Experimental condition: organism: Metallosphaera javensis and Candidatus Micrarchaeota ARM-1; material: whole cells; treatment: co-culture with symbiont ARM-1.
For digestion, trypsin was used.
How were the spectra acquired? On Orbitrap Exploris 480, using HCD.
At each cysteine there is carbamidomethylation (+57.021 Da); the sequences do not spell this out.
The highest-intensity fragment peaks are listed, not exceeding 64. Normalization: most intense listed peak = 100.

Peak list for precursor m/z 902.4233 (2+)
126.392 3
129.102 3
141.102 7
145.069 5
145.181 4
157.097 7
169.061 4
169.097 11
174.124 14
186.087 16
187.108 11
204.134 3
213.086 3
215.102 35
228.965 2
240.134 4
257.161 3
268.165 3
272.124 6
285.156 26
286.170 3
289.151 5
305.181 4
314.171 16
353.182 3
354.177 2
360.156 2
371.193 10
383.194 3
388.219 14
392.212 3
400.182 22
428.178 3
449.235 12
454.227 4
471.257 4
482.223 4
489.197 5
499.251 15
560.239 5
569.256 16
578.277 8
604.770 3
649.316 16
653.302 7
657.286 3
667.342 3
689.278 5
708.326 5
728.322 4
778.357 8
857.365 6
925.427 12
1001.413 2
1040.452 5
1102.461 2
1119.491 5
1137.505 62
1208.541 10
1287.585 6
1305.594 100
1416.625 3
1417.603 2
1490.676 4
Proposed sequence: VDVGQPAPDFEAEGSTGK (high)
Modifications: none
Molecular formula: C77H118N20O30
Monoisotopic mass: 1802.8323 Da
Share of listed intensity explained: 85%
Backbone bonds with an ion: 15 of 17
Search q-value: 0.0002
Order taken from the database: V1-D2, G17-K18
Assignments:
m/z 204.134: y2
m/z 305.181: y3
m/z 392.212: y4
m/z 449.235: y5
m/z 578.277: y6
m/z 649.316: y7
m/z 778.357: y8
m/z 925.427: y9
m/z 1040.452: y10
m/z 1137.505: y11
m/z 569.256: y11^2+
m/z 1208.541: y12
m/z 604.770: y12^2+
m/z 1305.594: y13
m/z 653.302: y13^2+
m/z 1490.676: y15
m/z 215.102: b2
m/z 314.171: b3
m/z 371.193: b4
m/z 499.251: b5
m/z 667.342: b7
m/z 129.102: y1-H2O
m/z 1119.491: y11-H2O
m/z 1287.585: y13-H2O
m/z 1416.625: y14-NH3
m/z 708.326: y14-H2O^2+
m/z 353.182: b4-H2O
m/z 482.223: b5-NH3
m/z 187.108: a2
m/z 471.257: a5
m/z 141.102: int PA-CO
m/z 157.097: int VG
m/z 169.097: int PA
m/z 186.087: int GQ
m/z 213.086: int PD
m/z 272.124: int DVG
m/z 285.156: int VGQ
m/z 354.177: int GQPA
m/z 360.156: int PDF
m/z 400.182: int DVGQ
m/z 489.197: int PDFE
m/z 560.239: int PDFEA
m/z 657.286: int PAPDFE
m/z 689.278: int PDFEAE